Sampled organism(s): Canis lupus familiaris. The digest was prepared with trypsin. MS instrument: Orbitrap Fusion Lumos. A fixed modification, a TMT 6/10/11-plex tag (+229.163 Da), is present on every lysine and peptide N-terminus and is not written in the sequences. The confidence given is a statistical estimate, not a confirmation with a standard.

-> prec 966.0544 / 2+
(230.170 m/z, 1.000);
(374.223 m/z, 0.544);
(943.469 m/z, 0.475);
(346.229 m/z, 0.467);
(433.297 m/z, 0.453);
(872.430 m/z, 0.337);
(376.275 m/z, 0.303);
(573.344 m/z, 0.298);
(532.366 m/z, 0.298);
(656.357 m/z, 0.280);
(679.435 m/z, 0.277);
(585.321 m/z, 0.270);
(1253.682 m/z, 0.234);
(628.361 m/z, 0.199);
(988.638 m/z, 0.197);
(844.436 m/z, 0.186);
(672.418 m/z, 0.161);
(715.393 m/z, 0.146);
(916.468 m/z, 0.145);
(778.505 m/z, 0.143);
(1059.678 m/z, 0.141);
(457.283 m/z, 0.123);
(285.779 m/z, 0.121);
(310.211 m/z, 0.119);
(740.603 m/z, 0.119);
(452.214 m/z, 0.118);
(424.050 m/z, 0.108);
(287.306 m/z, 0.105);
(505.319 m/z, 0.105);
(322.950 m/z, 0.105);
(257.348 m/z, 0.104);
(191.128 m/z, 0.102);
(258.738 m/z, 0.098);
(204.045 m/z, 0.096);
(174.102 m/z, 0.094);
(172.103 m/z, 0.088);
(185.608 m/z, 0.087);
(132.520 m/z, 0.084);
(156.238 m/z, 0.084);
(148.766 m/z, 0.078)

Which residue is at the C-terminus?
K (lysine).

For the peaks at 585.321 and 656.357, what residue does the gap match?
gap=71.036; residue=alanine (A); residue mass=71.037

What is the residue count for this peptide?
Peptide length = 15 residues.

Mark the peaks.
* 230.170 = whole tag
* 374.223 = b2
* 943.469 = b8
* 346.229 = a2
* 433.297 = y2
* 872.430 = b7
* 376.275 = y1
* 532.366 = y3
* 656.357 = b5
* 679.435 = y4
* 585.321 = b4
* 628.361 = a5
* 988.638 = y7
* 844.436 = a7
* 778.505 = y5
* 1059.678 = y8
* 457.283 = PLVF internal
* 310.211 = PLV internal

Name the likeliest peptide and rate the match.
GSPNASEAPLVFVGK (0.99)